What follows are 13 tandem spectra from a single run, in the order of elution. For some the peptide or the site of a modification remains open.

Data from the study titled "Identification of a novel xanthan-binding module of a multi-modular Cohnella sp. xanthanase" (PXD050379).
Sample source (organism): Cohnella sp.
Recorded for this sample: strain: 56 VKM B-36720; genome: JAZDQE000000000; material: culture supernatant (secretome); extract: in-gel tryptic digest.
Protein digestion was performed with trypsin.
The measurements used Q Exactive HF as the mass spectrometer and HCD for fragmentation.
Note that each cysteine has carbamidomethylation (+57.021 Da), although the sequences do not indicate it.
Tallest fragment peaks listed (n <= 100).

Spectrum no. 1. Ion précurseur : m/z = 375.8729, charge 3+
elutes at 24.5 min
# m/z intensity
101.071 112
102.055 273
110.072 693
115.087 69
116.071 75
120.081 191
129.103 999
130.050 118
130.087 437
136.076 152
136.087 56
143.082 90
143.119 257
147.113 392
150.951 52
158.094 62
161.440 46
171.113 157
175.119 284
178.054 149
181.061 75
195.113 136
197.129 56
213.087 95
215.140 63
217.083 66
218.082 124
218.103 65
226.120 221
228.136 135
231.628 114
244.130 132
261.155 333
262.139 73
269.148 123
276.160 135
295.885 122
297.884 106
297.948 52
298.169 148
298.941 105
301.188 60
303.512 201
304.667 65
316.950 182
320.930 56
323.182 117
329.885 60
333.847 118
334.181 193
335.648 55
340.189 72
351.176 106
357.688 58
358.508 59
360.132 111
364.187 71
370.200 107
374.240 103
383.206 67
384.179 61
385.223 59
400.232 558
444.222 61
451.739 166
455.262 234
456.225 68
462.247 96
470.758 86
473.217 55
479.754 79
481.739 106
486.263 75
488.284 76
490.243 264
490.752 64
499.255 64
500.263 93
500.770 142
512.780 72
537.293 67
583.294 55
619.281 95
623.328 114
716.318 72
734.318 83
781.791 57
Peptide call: TDRLHQLDK
Conf.: likely, 80%
Peak identities:
y1: 147.11
y2: 262.14
y7^2+: 455.26
y8^2+: 512.78
b2: 217.08
b4: 486.26
b5: 623.33
b8^2+: 490.24
y1-18: 129.10
y1-17: 130.09
y2-18: 244.13
b8-17^2+: 481.74
p-17^3+: 370.20
imm(Q): 101.07
imm(H): 110.07

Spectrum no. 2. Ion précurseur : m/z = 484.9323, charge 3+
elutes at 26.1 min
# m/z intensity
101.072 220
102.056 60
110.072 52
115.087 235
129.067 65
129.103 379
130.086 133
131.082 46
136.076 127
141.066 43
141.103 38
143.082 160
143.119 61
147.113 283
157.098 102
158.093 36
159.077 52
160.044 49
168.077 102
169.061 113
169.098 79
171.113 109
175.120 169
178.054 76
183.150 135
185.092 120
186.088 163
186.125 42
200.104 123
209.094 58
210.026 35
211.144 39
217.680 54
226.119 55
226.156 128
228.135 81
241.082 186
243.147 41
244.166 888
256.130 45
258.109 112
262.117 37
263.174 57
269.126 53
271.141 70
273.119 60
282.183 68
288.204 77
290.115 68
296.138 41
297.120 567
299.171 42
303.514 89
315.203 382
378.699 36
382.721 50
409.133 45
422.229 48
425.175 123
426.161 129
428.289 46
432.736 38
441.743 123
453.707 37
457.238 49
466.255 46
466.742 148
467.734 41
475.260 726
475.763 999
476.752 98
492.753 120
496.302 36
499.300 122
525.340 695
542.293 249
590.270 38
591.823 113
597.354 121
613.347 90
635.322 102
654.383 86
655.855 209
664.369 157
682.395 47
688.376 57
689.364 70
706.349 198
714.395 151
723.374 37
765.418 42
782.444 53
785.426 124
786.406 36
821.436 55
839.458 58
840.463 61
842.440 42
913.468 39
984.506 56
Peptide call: AAGAVVAACHKEIR
Conf.: probable, 90%
Peak identities:
y1: 175.12
y2: 288.20
y5: 682.40
y6: 842.44
y7: 913.47
y7^2+: 457.24
y8: 984.51
y8^2+: 492.75
y9^2+: 542.29
y10^2+: 591.82
y12^2+: 655.86
b2: 143.08
b3: 200.10
b4: 271.14
y1-17: 158.09
a2: 115.09
a4: 243.15
imm(E): 102.06
imm(H): 110.07

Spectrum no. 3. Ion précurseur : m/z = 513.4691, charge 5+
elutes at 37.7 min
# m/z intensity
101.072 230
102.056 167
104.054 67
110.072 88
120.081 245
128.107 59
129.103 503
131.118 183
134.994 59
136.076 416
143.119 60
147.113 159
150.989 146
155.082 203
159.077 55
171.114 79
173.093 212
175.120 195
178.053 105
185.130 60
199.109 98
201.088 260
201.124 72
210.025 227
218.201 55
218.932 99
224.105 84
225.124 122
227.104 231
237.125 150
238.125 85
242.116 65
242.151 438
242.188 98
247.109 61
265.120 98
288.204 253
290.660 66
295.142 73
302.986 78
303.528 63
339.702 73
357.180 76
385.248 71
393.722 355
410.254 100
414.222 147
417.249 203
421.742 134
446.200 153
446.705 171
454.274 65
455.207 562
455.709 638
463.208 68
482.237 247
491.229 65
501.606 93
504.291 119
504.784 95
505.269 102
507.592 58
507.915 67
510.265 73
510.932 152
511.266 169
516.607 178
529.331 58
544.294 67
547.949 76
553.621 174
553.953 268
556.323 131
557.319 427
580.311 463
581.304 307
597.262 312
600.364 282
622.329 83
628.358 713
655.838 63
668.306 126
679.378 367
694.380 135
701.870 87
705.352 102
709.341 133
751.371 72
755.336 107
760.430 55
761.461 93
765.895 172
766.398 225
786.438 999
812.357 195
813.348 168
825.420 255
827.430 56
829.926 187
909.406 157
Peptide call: LKVYAGAEHPHQAQQPEVYELR
Conf.: probable, 90%
Peak identities:
y1: 175.12
y2: 288.20
y3: 417.25
y4: 580.31
y4^2+: 290.66
y5: 679.38
y9^2+: 581.30
b2: 242.19
b13^2+: 701.87
b14^2+: 765.90
b14^3+: 510.93
b15^2+: 829.93
b15^3+: 553.62
imm(Q): 101.07
imm(E): 102.06
imm(H): 110.07
imm(Y): 136.08
b14^3+ isotope: 511.27
b15^3+ isotope: 553.95
b14^2+ isotope: 766.40

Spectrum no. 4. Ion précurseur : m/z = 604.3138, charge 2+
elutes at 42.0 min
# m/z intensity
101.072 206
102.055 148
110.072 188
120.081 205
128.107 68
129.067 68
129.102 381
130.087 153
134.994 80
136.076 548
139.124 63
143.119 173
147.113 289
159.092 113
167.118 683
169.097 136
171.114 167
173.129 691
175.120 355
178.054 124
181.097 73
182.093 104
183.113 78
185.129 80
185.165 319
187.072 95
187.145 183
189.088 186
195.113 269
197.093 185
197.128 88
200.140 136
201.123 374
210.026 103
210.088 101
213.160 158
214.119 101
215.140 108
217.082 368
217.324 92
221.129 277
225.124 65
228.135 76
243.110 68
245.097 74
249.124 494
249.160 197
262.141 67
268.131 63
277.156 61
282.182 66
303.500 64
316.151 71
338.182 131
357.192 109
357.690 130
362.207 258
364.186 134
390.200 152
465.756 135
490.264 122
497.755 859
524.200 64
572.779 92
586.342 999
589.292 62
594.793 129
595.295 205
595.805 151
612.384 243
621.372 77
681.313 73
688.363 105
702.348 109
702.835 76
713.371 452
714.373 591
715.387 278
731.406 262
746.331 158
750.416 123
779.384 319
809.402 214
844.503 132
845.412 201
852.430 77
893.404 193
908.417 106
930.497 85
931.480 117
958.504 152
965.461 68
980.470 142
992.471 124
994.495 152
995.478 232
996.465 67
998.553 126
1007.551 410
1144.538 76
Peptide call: VNPM[Oxidation]EGIYIR
Conf.: probable, 90%
Peak identities:
y1: 175.12
y5: 621.37
y6: 750.42
y8: 994.50
y8^2+: 497.76
b2: 214.12
y8-64^2+: 465.76
b2-17: 197.09
imm(E): 102.06
imm(Y): 136.08

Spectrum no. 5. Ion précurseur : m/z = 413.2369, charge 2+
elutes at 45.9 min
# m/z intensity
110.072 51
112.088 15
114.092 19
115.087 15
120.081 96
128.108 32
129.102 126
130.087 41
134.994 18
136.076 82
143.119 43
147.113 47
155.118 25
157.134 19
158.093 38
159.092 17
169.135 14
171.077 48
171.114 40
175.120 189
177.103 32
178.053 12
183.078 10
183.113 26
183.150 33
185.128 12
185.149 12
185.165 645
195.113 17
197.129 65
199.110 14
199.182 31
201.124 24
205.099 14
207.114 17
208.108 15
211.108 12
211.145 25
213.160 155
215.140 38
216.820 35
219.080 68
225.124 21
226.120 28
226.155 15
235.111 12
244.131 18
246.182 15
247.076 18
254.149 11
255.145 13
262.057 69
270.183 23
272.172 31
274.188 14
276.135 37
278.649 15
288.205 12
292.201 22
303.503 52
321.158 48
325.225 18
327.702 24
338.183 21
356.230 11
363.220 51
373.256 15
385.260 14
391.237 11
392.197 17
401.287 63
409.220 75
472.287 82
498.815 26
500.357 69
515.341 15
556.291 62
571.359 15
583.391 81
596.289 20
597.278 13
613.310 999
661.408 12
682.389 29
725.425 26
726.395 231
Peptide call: VLGFAYR
Conf.: confident, 99%
Peak identities:
y1: 175.12
y2: 338.18
y3: 409.22
y4: 556.29
y4^2+: 278.65
y5: 613.31
y6: 726.40
b2: 213.16
b3: 270.18
y1-17: 158.09
y2-17: 321.16
y3-17: 392.20
y5-17: 596.29
a2: 185.17
int LG-28: 143.12
int LG: 171.11
int GF-28: 177.10
int GF: 205.10
int GFA: 276.14
imm(R-17): 112.09
imm(F): 120.08
imm(Y): 136.08

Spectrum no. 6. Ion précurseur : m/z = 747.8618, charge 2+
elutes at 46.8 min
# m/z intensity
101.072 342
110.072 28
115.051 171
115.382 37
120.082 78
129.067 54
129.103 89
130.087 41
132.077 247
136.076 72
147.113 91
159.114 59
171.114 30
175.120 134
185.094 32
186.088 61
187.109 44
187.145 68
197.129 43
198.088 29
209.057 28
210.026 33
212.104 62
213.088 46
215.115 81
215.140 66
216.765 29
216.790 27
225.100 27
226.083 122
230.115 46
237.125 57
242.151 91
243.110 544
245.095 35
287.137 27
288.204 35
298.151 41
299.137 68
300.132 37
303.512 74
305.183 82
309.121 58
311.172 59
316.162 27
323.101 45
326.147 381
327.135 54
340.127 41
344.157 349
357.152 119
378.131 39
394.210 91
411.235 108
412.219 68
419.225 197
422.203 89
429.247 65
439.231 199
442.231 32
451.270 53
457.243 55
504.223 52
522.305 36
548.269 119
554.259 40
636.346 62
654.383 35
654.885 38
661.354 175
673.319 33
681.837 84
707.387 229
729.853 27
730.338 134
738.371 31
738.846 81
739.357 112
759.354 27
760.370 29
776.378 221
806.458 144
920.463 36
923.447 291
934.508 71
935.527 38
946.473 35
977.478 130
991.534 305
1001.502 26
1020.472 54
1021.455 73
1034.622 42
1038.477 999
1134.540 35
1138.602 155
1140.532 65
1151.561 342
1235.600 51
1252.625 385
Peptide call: GGQTIDFDLENGTK
Conf.: confident, 99%
Peak identities:
y1: 147.11
y3: 305.18
y4: 419.23
y5: 548.27
y6: 661.35
y7: 776.38
y8: 923.45
y9: 1038.48
y10: 1151.56
b2: 115.05
b3: 243.11
b4: 344.16
b5: 457.24
y1-18: 129.10
y1-17: 130.09
y7-17: 759.35
y9-18: 1020.47
y9-17: 1021.46
y10-17: 1134.54
y12-18^2+: 681.84
b3-18: 225.10
b3-17: 226.08
b4-18: 326.15
b5-18: 439.23
b6-18: 554.26
a3: 215.12
a4: 316.16
a5: 429.25
int GQ: 186.09
int TI-28: 187.15
int TI-18: 197.13
int QT-18: 212.10
int TI: 215.14
int QT: 230.12
int GQT: 287.14
int DFD: 378.13
imm(Q): 101.07
imm(F): 120.08

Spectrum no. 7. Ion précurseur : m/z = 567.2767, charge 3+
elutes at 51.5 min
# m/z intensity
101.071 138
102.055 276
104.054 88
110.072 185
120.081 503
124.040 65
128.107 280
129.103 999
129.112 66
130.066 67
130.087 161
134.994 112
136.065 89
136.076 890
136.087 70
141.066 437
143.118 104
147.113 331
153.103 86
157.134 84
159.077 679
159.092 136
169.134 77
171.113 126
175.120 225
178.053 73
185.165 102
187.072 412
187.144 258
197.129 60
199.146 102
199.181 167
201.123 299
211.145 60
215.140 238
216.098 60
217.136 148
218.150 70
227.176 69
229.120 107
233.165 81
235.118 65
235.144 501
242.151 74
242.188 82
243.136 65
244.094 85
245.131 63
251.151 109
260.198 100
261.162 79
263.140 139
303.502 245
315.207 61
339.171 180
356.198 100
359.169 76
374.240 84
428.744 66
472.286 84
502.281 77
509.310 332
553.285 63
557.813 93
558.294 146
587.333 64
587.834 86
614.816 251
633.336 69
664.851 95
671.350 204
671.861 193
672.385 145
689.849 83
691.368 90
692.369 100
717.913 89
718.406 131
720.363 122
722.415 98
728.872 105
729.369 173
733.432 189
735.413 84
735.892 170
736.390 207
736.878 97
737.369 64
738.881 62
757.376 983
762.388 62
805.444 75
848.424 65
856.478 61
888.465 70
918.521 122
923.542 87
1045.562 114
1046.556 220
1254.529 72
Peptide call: GEGDIFRYEMQNLK
Conf.: confident, 99%
Peak identities:
y1: 147.11
y2: 260.20
y3: 374.24
y5: 633.34
y6: 762.39
y9^2+: 614.82
y10^2+: 671.35
y11^2+: 728.87
y12^2+: 757.38
b2: 187.07
b3: 244.09
y1-18: 129.10
y1-17: 130.09
y2-18: 242.19
y4-17^2+: 243.14
y11-17^2+: 720.36
a2: 159.08
a3: 216.10
imm(Q): 101.07
imm(E): 102.06
imm(M): 104.05
imm(F): 120.08
imm(R): 129.11
imm(Y): 136.08
y11^2+ isotope: 729.37

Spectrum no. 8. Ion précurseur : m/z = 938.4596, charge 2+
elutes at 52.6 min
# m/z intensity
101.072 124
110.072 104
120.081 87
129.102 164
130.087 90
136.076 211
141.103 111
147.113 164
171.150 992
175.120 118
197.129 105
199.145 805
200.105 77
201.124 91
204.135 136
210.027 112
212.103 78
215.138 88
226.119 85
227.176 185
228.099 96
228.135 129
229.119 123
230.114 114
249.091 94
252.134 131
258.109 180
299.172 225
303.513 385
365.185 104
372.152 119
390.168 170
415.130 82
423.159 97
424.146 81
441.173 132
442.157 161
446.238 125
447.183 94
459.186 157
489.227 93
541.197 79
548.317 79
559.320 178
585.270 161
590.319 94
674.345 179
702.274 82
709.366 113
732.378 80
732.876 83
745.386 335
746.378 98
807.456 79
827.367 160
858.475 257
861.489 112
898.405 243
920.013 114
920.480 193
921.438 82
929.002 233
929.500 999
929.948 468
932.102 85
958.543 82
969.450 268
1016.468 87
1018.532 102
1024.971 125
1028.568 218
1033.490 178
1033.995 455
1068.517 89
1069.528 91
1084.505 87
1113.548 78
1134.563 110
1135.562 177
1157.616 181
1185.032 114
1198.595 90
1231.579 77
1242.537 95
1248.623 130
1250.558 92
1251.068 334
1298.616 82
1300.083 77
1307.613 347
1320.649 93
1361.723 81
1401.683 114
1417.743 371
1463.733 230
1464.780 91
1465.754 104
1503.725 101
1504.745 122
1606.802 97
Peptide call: QENSPYEVALADINQGK
Conf.: confident, 99%
Peak identities:
y1: 147.11
y2: 204.14
y4: 446.24
y5: 559.32
y6: 674.35
y7: 745.39
y8: 858.48
y9: 929.50
y10: 1028.57
y11: 1157.62
y13: 1417.74
y13^2+: 709.37
y14: 1504.75
b2: 258.11
b3: 372.15
b4: 459.19
y1-18: 129.10
y1-17: 130.09
b4-18: 441.17
b4-17: 442.16
b6-17: 702.27
a1: 101.07
a2: 230.11
p-17^2+: 929.95
int PYE: 390.17
imm(Y): 136.08

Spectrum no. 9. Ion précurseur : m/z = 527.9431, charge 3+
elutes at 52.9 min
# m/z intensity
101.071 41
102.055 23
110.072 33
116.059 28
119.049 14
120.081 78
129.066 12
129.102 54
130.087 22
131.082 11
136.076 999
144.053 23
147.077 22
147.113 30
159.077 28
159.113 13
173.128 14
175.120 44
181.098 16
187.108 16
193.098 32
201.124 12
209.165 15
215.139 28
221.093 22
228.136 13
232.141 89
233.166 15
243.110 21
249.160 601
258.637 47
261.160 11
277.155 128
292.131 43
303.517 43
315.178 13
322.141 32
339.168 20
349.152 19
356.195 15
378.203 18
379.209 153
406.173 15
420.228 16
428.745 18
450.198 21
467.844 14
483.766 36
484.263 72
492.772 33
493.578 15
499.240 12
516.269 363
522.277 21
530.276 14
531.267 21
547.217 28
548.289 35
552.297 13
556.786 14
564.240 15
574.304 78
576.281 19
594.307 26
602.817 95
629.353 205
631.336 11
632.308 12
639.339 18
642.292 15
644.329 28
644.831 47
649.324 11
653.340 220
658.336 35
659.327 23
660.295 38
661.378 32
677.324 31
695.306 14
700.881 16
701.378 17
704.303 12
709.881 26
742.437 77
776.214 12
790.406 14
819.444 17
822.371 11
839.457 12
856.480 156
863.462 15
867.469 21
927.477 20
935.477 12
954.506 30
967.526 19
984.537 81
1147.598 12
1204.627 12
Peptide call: YLTGYQNLIHFGR
Conf.: probable, 90%
Peak identities:
y1: 175.12
y2: 232.14
y3: 379.21
y4: 516.27
y4^2+: 258.64
y5: 629.35
y5^2+: 315.18
y6: 742.44
y7: 856.48
y7^2+: 428.75
y8: 984.54
y8^2+: 492.77
y9: 1147.60
y9^2+: 574.30
y10: 1204.63
y10^2+: 602.82
y11^2+: 653.34
y12^2+: 709.88
b2: 277.16
b3: 378.20
y4-17: 499.24
y7-17: 839.46
y7-17^2+: 420.23
y8-17^2+: 484.26
y10-17^2+: 594.31
y11-18^2+: 644.33
y11-17^2+: 644.83
y12-18^2+: 700.88
a2: 249.16
int TG-28: 131.08
int TG: 159.08
int GY-28: 193.10
int LT: 215.14
int GY: 221.09
int NL: 228.14
int QN: 243.11
int YQ: 292.13
int TGY: 322.14
int GYQ: 349.15
int QNL: 356.20
int YQN: 406.17
int TGYQ: 450.20
imm(Q): 101.07
imm(H): 110.07
imm(F): 120.08
imm(Y): 136.08
y12-18^2+ isotope: 701.38

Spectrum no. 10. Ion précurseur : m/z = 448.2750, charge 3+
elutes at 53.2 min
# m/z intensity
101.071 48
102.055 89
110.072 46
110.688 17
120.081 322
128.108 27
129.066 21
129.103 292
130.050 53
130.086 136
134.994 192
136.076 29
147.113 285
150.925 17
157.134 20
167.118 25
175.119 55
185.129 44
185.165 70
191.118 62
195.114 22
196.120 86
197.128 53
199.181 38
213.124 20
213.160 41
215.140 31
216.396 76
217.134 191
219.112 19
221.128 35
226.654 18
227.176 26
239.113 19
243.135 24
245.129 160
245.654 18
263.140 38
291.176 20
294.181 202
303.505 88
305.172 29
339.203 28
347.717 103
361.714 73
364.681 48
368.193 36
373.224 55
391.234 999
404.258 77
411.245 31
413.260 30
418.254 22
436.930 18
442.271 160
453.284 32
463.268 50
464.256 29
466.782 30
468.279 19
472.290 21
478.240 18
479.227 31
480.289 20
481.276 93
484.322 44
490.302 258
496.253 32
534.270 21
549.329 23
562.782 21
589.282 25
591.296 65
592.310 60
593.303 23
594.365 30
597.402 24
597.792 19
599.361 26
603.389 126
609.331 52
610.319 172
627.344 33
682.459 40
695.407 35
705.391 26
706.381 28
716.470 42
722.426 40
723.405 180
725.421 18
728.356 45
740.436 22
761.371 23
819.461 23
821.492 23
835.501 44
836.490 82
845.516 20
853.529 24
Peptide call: no confident match

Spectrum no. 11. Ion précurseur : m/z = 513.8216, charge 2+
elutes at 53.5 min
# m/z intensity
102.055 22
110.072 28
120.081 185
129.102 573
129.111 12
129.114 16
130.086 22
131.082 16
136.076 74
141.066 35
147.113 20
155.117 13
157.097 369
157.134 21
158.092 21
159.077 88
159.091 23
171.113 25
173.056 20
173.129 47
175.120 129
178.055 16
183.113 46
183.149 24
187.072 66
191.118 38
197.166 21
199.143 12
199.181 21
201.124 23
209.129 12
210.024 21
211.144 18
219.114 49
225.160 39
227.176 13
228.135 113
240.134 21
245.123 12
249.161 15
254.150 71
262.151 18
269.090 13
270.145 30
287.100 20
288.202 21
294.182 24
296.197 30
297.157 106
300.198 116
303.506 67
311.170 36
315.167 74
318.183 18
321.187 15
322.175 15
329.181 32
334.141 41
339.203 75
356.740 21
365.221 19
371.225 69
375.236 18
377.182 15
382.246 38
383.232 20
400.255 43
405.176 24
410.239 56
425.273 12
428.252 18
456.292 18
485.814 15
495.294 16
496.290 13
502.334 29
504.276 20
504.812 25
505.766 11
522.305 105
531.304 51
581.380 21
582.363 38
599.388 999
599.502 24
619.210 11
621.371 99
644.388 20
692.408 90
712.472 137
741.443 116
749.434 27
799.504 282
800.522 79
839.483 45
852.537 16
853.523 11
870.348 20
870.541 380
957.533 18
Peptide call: EGKLPITIR
Conf.: likely, 80%
Peak identities:
y1: 175.12
y2: 288.20
y4: 502.33
y5: 599.39
y5^2+: 300.20
y6: 712.47
y6^2+: 356.74
b2: 187.07
b3: 315.17
b4: 428.25
y1-17: 158.09
y5-18: 581.38
y5-17: 582.36
b3-18: 297.16
b4-18: 410.24
b5-18^2+: 254.15
a1: 102.06
a2: 159.08
a4: 400.26
p-18^2+: 504.81
imm(R): 129.11

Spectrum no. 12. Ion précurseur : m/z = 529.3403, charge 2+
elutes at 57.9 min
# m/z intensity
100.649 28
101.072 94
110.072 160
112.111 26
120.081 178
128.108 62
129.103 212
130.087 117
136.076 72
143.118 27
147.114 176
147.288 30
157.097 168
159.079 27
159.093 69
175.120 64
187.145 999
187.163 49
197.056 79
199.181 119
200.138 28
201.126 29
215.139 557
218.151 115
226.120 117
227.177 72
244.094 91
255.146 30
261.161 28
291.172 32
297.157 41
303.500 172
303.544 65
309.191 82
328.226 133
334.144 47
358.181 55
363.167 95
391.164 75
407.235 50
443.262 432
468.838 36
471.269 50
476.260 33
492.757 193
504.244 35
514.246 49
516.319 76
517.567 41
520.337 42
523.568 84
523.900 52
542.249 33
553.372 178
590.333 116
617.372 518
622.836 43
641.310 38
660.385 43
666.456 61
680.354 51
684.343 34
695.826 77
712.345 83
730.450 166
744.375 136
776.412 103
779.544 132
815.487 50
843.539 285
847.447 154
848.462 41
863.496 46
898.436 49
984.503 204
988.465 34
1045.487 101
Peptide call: TIILPLM[Oxidation]IK
Conf.: probable, 95%
Peak identities:
y1: 147.11
y3: 407.24
y5: 617.37
y5^2+: 309.19
y6: 730.45
y7: 843.54
b2: 215.14
b3: 328.23
y1-18: 129.10
y1-17: 130.09
y5-64: 553.37
y6-64: 666.46
y7-64: 779.54
a2: 187.15
p-18^2+: 520.34
int PLM[Oxidation]: 358.18
int LPLM[Oxidation]: 471.27

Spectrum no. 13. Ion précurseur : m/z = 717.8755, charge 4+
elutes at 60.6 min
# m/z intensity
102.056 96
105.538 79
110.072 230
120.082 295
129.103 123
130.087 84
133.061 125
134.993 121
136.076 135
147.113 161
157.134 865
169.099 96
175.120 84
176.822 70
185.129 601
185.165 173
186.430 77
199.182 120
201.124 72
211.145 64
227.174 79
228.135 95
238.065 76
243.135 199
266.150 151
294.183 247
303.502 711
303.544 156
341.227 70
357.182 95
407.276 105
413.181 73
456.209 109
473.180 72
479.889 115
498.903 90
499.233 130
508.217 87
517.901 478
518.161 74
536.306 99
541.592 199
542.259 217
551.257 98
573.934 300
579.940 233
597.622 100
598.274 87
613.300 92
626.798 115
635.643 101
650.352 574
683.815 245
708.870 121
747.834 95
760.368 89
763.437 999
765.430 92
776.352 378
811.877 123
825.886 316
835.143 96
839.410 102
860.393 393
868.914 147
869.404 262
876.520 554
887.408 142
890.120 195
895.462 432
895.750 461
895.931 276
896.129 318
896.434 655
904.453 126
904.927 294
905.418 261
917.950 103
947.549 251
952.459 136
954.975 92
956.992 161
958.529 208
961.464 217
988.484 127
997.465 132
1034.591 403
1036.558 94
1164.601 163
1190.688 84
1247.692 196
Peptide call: LAPASDHHIEDLHNAGGVSAIINELFK
Conf.: probable, 90%
Peak identities:
y1: 147.11
y2: 294.18
y4: 536.31
y5: 650.35
y6: 763.44
y7: 876.52
y8: 947.55
y9: 1034.59
y11: 1190.69
y12: 1247.69
y23^3+: 839.41
y25^3+: 895.46
b2: 185.13
b18^2+: 917.95
b19^2+: 961.46
y1-18: 129.10
y1-17: 130.09
b19-18^2+: 952.46
b20-17^2+: 988.48
a2: 157.13
int PASDH: 508.22
imm(E): 102.06
imm(H): 110.07
imm(F): 120.08